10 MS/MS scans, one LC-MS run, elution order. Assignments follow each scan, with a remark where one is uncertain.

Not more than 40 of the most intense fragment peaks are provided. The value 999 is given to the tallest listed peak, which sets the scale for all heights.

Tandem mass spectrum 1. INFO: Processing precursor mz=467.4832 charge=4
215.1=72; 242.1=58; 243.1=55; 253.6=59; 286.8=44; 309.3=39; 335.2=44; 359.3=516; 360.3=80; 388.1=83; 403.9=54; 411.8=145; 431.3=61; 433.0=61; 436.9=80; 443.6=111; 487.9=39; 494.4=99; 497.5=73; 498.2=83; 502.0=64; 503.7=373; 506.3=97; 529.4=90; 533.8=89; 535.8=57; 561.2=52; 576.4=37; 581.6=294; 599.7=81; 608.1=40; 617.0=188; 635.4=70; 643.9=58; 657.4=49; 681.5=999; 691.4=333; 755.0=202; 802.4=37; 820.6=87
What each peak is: y4 506.3, y5 635.4, b11++ 581.6, b11+++ 388.1, b12++ 617.0, b12+++ 411.8, b13++ 681.5, y7-NH3 802.4, y3 or b3 359.3, y14+++ or b14+++ 503.7, y14++ or b14++ 755.0
First choice: TKESSSHHPGIAEFPSR, 90%
Molecular formula: C80H123N25O27
Mass error: +0.9 ppm
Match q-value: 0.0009
Protein: Fibrinogen alpha chain (FGA, P02671)
Peptide ends: one end was not made by the enzyme

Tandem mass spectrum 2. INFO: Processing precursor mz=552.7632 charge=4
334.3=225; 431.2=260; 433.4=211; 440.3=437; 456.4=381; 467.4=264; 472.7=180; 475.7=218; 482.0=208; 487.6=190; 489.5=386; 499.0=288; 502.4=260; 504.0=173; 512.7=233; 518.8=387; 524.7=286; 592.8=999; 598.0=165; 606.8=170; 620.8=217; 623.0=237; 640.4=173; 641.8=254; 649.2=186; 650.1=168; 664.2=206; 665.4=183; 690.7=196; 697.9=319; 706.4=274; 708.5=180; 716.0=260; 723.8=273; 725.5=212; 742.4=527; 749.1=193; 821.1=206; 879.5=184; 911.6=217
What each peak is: y6++ 334.3, y8 879.5, y8++ 440.3, y9++ 475.7, y11++ 592.8, y12+++ 433.4, y13++ 742.4, b7 725.5, b8 911.6, b8++ 456.4, b9++ 512.7, y12++ or y6-H2O 649.2
First choice: TRHTASAWLM(+15.99)SAPN(+0.98)SGPHNR, 45%; TRHTASAWLM(+15.99)SAPNSGPHN(+0.98)R, 40%
Same sequence; the site is what is uncertain.
Protein: N-acetylmuramoyl-L-alanine amidase (PGLYRP2, Q96PD5)

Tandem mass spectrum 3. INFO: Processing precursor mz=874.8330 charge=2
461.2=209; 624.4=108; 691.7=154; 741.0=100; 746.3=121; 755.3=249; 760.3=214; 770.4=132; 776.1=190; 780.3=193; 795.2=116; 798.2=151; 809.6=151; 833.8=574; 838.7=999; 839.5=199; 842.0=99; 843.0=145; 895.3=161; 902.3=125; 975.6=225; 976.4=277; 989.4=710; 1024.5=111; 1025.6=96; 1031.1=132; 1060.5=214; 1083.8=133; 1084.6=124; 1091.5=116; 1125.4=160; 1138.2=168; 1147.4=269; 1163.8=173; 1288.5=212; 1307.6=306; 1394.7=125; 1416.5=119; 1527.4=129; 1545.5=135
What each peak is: y4 461.2, y5 624.4, y6 755.3, y7 902.3, y8 989.4, y9 1060.5, y10 1147.4, y11 1307.6, y12 1394.7, b8 760.3, b11 1125.4, b12 1288.5, b13 1416.5, b14 1545.5, b10-H2O 976.4
First choice: AD(-18.01)GESC(+57.02)SASM(+15.99)MYQEGK, 60%; ADGE(-18.01)SC(+57.02)SASM(+15.99)MYQEGK, 20%
Same sequence; the site is what is uncertain.

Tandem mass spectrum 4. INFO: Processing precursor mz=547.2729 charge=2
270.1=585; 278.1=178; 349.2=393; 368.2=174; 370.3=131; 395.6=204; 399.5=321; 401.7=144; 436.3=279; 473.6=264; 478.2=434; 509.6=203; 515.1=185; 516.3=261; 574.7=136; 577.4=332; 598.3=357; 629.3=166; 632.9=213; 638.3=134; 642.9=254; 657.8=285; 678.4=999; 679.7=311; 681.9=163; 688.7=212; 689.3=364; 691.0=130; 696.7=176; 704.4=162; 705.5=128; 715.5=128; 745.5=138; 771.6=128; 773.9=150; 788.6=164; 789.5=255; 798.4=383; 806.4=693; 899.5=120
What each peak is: y2 278.1, y3 349.2, y4 478.2, y5 577.4, y6 678.4, y7 806.4, b2-H2O 270.1, b5-H2O 598.3, b7-H2O 798.4
First choice: (+27.99)-MKQTVEAMK, 85%
Molecular formula: C45H80N12O15S2
Mass error: +0.5 ppm
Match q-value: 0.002
Protein: Inter-alpha-trypsin inhibitor heavy chain H2 (ITIH2, P19823)

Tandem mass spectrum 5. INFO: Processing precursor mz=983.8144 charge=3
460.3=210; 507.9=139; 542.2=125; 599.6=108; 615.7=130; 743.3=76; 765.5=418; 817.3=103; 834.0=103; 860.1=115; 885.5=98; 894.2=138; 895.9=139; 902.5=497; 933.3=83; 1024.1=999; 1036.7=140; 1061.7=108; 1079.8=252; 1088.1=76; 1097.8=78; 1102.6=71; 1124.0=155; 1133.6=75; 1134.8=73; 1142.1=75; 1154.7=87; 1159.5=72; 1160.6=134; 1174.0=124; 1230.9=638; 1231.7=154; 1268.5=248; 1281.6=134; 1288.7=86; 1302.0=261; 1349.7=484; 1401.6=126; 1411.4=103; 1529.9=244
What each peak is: y10 1036.7, y11 1133.6, y12 1230.9, y15 1529.9, y15++ 765.5, y17++ 895.9, y19++ 1024.1, y20++ 1088.1, y21++ 1124.0, y22++ 1174.0, y24++ 1268.5, y25++ 1349.7, b8 902.5, b10 1159.5, b15++ 860.1, b21++ 1160.6, b8-NH3 885.5, y13 or b24++ 1302.0, b26++ or b12-H2O 1401.6, y12 13C 1231.7
First choice: IHYTSTAQPC(+57.02)PYPMAPPNGHVSPVQAK at M+1, 99%
Molecular formula: C131H198N36O38S2
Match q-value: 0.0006
Protein: Mannan-binding lectin serine protease 2 (MASP2, O00187)

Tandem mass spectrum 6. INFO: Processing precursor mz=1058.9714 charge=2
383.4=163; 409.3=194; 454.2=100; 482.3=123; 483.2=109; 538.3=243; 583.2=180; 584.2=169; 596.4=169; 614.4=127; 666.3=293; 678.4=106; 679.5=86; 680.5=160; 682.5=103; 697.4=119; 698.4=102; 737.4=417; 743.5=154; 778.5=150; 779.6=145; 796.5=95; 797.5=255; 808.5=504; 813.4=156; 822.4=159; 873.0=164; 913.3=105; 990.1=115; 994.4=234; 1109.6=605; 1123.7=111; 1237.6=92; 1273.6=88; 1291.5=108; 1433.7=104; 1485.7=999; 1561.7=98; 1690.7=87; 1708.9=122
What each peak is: y3 409.3, y4 538.3, y5 666.3, y6 737.4, y7 808.5, y8 994.4, y9 1109.6, y10 1237.6, y12 1485.7, y12++ 743.5, y14++ 822.4, y15++ 873.0, y14-H2O++ 813.4, b7-H2O 614.4, b12-H2O 1291.5, b15-H2O 1561.7, b16-H2O 1690.7
First choice: ATTVTGTPC(+47.98)QDWAAQEPHR, 85%
Molecular formula: C87H133N27O33S
Mass error: +0.1 ppm
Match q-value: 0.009
Protein: Plasminogen (PLG, P00747)

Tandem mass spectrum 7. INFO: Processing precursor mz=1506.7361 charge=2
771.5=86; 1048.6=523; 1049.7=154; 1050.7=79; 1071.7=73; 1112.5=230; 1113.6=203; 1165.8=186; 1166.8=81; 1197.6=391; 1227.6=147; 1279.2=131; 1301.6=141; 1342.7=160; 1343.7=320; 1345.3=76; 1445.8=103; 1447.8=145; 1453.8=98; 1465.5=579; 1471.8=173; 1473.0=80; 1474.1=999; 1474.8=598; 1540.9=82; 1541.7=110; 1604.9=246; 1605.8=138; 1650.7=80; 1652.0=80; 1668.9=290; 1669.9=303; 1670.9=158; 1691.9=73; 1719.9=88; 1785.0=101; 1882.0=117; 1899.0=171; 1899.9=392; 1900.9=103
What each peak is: y10 1112.5, y14 1540.9, y15 1668.9, y22++ 1197.6, b13 1342.7, b18 1899.0, y15-H2O 1650.7, b14-NH3 1453.8, y11 or b12 1227.6, y10 13C 1113.6, y15 13C 1669.9
First choice: GMADQDGLKPTIDKPSEDSPPLEM(+15.99)LGPR at M+2, 35%; GMADQ(+0.98)DGLKPTIDKPSEDSPPLEM(+15.99)LGPR at M+1, 15%
Deamidation and a 13C precursor both add about 1 Da.

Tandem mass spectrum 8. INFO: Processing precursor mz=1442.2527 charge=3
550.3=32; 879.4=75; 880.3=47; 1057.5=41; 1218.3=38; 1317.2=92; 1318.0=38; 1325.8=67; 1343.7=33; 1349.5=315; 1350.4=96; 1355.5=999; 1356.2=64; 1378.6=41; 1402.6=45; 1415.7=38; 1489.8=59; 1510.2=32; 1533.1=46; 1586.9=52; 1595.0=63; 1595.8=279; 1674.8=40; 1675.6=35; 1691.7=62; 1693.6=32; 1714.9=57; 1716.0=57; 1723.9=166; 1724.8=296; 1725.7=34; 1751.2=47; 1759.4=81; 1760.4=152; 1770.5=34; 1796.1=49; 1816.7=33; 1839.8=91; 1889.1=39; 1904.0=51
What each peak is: y4 550.3, y9 1057.5, y14 1691.7, y23++ 1325.8, y26++ 1489.8, y30++ 1723.9, y31++ 1759.4, b7 879.4, b14 1675.6, y30-H2O++ 1714.9, b7 13C 880.3
First choice: FDPC(+57.02)QC(+57.02)APC(+57.02)PNN(+0.98)GRPTLSGTEC(+57.02)LC(+57.02)VC(+57.02)QSGTYGENC(+57.02)EK, 75%; FDPC(+57.02)QC(+57.02)APC(+57.02)PN(+0.98)NGRPTLSGTEC(+57.02)LC(+57.02)VC(+57.02)QSGTYGENC(+57.02)EK, 5%; FDPC(+57.02)QC(+57.02)APC(+57.02)PNNGRPTLSGTEC(+57.02)LC(+57.02)VC(+57.02)QSGTYGENC(+57.02)EK at M+1, 5%
Protein: Complement component C6 (C6, P13671)

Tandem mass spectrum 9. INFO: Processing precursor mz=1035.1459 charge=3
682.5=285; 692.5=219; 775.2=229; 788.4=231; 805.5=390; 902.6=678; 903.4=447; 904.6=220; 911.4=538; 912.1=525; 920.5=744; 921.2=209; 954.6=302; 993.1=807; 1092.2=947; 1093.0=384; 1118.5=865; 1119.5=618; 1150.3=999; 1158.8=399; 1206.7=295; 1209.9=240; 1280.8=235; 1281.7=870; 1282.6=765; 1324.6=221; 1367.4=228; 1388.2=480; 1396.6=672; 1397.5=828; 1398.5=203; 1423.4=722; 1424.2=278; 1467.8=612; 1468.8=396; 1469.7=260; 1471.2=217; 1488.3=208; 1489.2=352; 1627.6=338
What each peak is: y6 788.4, y7 902.6, y9 1118.5, y10 1281.7, y11 1396.6, y12 1467.8, y13 1627.6, y19++ 1150.3, y23++ 1367.4, y25++ 1488.3, b6 692.5, b7 805.5, b8 920.5, b12++ 682.5, b20++ 1158.8, b24++ 1397.5, y20++ or a11 1206.7, y7 13C 903.4, y9 13C 1119.5, y12 13C 1468.8
First choice: KELSSFIDKGQ(+0.98)ELC(+57.02)ADYSENTFTEYK, 70%; KELSSFIDKGQELC(+57.02)ADYSEN(+0.98)TFTEYK, 5%
Same sequence; the site is what is uncertain.

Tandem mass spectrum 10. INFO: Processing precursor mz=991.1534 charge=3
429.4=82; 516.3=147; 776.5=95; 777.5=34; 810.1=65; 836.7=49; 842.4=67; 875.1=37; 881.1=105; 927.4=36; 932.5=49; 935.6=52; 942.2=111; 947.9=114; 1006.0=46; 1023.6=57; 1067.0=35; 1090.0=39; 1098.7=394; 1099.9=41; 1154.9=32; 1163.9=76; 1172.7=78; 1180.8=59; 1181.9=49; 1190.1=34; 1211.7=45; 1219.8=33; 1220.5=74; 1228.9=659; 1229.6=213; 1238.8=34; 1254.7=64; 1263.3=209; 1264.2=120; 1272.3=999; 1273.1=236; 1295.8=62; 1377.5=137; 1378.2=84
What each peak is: y4 429.4, y5 516.3, y7 776.5, b10 1180.8, b11 1295.8, b16++ 927.4, b19++ 1098.7, b21++ 1228.9, b22++ 1272.3, b23+++ 881.1, b25+++ 947.9, b7-NH3 842.4, b21-H2O++ 1219.8, b22-H2O++ 1263.3, y24++ or b24++ 1377.5, y7 13C 777.5, b10 13C 1181.9
First choice: FATTFYQHLADSKNDNDNIFLSPLSI, 90%
Molecular formula: C135H199N33O43
Mass error: -0.5 ppm
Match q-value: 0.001
Protein: Antithrombin-III (SERPINC1, P01008)
Peptide ends: one end was not made by the enzyme

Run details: This one is from Homo sapiens. The proteins underwent trypsin digestion. Instrument and fragmentation method: LTQ Orbitrap Elite, CID. Expect fragment mass errors of up to 0.5 m/z.